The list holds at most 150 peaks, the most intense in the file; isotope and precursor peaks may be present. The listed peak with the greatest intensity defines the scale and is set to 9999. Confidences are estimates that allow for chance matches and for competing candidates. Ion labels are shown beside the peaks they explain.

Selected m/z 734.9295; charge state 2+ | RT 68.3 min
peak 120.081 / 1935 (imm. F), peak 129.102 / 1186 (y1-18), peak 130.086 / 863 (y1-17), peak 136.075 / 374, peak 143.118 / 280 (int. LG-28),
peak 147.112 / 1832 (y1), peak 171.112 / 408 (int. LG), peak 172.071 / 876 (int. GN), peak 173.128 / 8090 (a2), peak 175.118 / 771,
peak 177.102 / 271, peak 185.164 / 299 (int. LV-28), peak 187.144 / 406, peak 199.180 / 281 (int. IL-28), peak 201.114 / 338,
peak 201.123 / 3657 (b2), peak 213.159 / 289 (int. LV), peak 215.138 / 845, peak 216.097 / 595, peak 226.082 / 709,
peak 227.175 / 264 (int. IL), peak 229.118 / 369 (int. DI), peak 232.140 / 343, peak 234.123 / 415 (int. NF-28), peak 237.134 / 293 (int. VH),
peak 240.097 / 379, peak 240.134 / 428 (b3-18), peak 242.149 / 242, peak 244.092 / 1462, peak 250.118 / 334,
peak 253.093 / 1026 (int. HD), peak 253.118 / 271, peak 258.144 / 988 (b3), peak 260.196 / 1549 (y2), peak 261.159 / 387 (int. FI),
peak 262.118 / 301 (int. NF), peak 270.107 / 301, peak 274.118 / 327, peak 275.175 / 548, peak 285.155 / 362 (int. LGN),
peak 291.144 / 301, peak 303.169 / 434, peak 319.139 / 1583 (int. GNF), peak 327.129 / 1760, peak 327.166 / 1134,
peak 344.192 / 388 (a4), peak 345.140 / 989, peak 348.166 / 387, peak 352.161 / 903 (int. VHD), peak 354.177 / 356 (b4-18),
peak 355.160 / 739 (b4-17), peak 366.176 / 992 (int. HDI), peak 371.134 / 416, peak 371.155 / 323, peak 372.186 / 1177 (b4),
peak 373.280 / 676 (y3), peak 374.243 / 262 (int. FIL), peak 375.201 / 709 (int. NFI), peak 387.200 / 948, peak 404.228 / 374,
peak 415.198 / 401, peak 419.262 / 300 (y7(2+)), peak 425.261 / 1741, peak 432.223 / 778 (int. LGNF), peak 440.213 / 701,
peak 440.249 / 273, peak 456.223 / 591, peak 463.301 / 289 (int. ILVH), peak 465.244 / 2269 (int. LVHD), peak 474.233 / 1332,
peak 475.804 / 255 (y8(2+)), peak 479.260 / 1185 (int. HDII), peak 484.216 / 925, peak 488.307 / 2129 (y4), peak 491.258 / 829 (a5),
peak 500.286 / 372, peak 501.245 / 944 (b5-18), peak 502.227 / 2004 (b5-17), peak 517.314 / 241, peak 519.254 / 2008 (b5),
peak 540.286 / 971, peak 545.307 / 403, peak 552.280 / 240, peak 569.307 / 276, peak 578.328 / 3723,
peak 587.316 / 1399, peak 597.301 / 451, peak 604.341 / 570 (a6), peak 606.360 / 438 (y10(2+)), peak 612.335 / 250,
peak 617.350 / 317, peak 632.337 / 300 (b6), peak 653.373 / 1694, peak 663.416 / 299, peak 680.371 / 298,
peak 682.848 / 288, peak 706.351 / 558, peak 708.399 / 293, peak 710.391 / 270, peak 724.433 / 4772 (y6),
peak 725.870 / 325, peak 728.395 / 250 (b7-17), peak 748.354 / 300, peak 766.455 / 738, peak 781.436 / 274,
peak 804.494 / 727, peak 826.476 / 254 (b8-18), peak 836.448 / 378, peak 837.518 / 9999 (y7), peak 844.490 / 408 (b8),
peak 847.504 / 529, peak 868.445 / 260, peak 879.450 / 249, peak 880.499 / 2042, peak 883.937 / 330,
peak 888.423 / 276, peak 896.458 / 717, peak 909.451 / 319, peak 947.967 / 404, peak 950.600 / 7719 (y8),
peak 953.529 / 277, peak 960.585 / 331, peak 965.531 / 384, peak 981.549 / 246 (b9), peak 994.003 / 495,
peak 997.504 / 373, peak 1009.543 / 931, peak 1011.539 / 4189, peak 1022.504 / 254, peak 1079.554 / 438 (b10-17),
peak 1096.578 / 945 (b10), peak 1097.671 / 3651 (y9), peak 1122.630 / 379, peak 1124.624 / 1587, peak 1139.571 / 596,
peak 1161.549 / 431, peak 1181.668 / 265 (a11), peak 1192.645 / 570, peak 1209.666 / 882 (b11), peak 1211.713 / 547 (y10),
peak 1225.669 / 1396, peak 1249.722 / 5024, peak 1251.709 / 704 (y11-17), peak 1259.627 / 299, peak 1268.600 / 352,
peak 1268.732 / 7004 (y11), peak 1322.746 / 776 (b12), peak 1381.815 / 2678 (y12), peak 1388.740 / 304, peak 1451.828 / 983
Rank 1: SLGNFILVHDIIK
Match confidence: 99%
Other contenders: none
PTMs: none
Formula: C69H113N17O18
Cleavages seen: 12 of 12
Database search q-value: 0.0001
Neutral mass: 1467.844 Da
Order not fixed by the main ion series: none
Probable co-eluting peptide: NETIMNIIDHIR, 2+, precursor 734.88. Ions: 175.118 (y1); 244.092 (b2); 345.140 (b3); 425.261 (y3); 540.286 (y4); 653.373 (y5); 766.455 (y6); 880.499 (y7); 1011.539 (y8); 1124.624 (y9); 1225.669 (y10)

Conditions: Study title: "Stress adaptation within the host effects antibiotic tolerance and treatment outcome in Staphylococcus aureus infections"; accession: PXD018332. Organism: Staphylococcus aureus. The digest was prepared with trypsin. The mass spectrometer used for acquisition was Q Exactive.